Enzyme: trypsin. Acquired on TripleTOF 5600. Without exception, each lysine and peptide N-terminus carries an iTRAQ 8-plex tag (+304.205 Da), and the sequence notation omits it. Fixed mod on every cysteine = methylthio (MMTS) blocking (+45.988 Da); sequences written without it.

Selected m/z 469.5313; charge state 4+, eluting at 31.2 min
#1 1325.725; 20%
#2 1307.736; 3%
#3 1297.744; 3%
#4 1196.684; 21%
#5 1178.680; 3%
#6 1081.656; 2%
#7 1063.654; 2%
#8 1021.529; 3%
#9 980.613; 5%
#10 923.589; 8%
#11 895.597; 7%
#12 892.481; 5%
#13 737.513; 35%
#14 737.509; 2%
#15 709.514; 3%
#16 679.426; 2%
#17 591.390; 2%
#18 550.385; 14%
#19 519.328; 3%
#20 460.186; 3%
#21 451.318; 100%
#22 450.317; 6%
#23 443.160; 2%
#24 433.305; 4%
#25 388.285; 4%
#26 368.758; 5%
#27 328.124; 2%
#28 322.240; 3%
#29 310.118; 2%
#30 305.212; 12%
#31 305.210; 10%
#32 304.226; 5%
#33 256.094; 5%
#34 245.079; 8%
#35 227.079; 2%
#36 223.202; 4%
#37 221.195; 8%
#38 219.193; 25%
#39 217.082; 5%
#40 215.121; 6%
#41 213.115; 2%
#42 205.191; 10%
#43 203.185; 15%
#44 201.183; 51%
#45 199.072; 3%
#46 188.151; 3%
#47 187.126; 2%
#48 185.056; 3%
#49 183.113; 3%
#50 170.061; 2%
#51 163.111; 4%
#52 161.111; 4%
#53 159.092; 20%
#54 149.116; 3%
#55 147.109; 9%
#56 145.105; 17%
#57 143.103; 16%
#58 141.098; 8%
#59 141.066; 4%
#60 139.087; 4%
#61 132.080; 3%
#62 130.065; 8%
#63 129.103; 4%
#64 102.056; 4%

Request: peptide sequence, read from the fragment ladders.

The neutral mass of the precursor (m/z 469.5313, 4+) is 1874.096 Da.

y series, read from the C-terminus, beginning at water plus a proton (19.018):
y1 451.318: +432.300 = K(+304.21)
y2 550.385: +99.067 = V
y3 679.426: +129.041 = E
Mass difference, last y ion to MH+: 1195.68 = an unassigned stretch

b ladder, starting at 1.007 for a proton, read from the N-terminus:
b1 737.513: +736.506 = K(+304.21) with the terminal +304.21
b2 923.589: +186.076 = W
b3 980.613: +57.024 = G
b4 1081.656: +101.043 = T
b5 1196.684: +115.028 = D
b6 1325.725: +129.041 = E
Last b -> MH+ - H2O (whole peptide): 531.37 = a mass that would fit K(+304.21) + V

The matched sequence, KWGTDEVK, has a theoretical mass of 1874.103 Da.

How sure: 0.99
Ion assignments: imm(E) at 102.056 | imm(W) at 159.092 | int TD-18 at 199.072 | int TD at 217.082 | cleaved tag at 305.212 | y(1)-18 at 433.305 | y(1) at 451.318 | y(2) at 550.385 | y(3) at 679.426 | a(1) at 709.514 | b(1) at 737.513 | a(2) at 895.597 | b(2) at 923.589 | b(3) at 980.613 | b(4)-18 at 1063.654 | b(4) at 1081.656 | b(5)-18 at 1178.680 | b(5) at 1196.684 | b(6) at 1325.725